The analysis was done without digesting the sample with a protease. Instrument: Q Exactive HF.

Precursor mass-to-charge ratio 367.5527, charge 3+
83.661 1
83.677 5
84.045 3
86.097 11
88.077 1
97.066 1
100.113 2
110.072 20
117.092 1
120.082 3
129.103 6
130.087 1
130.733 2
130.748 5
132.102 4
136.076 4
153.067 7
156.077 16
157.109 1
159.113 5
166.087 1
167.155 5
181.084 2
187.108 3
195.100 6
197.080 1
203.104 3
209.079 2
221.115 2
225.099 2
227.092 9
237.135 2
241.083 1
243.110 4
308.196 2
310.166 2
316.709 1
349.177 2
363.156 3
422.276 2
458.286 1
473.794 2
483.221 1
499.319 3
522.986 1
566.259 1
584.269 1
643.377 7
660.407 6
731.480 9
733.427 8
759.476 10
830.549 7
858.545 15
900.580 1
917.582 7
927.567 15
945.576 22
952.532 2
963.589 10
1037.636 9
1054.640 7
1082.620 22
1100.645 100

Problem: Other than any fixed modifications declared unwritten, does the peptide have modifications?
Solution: None.

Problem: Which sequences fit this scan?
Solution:
  RRLPHVVSH (99%)

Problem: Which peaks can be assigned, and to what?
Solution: immonium L/I at 86.097 | immonium H at 110.072 | y1 at 156.077 | b2++ at 157.109 | y2-H2O at 225.099 | y2 at 243.110 | b5-NH3 at 643.377 | b5 at 660.407 | a6 at 731.480 | b6 at 759.476 | a7 at 830.549 | b7 at 858.545 | a8 at 917.582 | b8-H2O at 927.567 | b8 at 945.576 | precursor at 1100.645

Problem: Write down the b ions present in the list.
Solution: b2, b5, b6, b7 and b8.

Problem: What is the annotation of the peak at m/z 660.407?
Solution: The peak at m/z 660.407 comes from b5, that is, the first 5 residues (RRLPH), charge 1+.

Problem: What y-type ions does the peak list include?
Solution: y1 and y2.

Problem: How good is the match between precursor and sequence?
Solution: That is an error of 0.0 ppm, since the calculated m/z is 367.5527.